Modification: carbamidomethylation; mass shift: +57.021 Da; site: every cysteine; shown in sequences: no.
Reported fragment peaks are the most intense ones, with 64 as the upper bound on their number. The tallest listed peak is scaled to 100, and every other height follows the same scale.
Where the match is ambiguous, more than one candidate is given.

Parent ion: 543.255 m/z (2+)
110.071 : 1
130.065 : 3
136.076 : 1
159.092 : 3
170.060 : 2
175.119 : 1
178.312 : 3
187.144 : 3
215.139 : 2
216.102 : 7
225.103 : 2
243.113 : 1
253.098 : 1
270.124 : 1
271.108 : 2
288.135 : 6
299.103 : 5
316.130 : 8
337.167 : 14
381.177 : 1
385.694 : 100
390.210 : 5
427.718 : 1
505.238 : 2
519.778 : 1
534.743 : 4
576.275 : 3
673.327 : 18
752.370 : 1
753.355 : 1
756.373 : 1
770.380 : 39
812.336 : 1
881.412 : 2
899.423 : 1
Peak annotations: y1 175.119 | y4 390.210 | y5 505.238 | y6 576.275 | y7 673.327 | y7++ 337.167 | y8 770.380 | y8++ 385.694 | y9 899.423 | b2 316.130 | y8-H2O 752.370 | y8-NH3 753.355 | y9-H2O 881.412 | a2 288.135 | parent-NH3++ 534.743 | int PPAD 381.177 | immonium W 159.092
Peptide: WEPPADTGGR
Posterior probability: 99%
Other contenders: none close
Mods: none | Elemental formula: C47H68N14O16 | Share of listed intensity explained: 84% | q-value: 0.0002

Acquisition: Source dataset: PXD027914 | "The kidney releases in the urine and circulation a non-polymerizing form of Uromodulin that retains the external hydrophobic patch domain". The sample analysed here came from Homo sapiens. The sample: method: Orbitrap Fusion Lumos, trypsin digest, EThcD. The sample was digested using trypsin. For these spectra the fragmentation method was HCD.